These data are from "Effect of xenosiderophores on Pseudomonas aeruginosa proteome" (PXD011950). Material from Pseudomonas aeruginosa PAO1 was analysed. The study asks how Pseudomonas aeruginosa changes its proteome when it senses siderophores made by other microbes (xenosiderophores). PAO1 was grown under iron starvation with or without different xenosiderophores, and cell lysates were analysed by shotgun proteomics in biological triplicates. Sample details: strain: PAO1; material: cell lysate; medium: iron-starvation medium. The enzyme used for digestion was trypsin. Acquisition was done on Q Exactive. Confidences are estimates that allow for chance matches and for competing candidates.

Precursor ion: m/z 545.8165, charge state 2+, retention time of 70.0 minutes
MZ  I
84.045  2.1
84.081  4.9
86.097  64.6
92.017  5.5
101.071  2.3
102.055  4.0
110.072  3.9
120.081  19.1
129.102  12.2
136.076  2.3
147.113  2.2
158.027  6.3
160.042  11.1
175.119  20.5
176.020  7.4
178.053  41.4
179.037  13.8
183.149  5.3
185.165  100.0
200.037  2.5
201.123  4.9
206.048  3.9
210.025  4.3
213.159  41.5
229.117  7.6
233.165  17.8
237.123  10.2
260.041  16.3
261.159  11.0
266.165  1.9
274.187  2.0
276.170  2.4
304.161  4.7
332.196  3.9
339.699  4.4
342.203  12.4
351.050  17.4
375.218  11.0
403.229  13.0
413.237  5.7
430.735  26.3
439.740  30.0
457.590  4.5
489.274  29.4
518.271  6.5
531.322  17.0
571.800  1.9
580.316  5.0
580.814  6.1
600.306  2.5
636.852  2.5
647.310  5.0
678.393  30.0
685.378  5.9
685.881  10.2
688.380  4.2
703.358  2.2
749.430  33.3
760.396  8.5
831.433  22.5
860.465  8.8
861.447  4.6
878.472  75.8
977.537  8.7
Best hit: LVEAFKVER, probability 99%
PTMs: none; Calculated mass: 1089.6182 Da; Precursor error: +0.2 ppm; Bond coverage: 8 of 8; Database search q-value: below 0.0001; Protein: Probable non-ribosomal peptide synthetase (PA2402, Q9I179); Protein positions: 379-387; Protein's organism: Pseudomonas aeruginosa; Neutral mass: 1089.618 Da; Order not fixed by the main ion series: none
Explained peaks: {"a(2)": 185.165, "y(7)": 878.472, "immonium L/I": 86.097, "b(2)": 213.159, "y(6)": 749.430, "y(5)": 678.393, "y(7)++": 439.740, "y(8)++": 489.274, "y(7)-H2O++": 430.735, "y(1)": 175.119, "immonium F": 120.081, "y(4)": 531.322, "y(3)": 403.229, "b(3)": 342.203, "y(6)++": 375.218, "y(7)-H2O": 860.465, "y(8)": 977.537, "VE internal": 229.117, "b(4)": 413.237, "VE-CO internal": 201.123, "immonium K-NH3": 84.081, "y(2)": 304.161, "y(7)-NH3": 861.447, "y(5)++": 339.699, "immonium E": 102.055, "FK internal": 276.170, "immonium E-H2O": 84.045, "y(4)++": 266.165}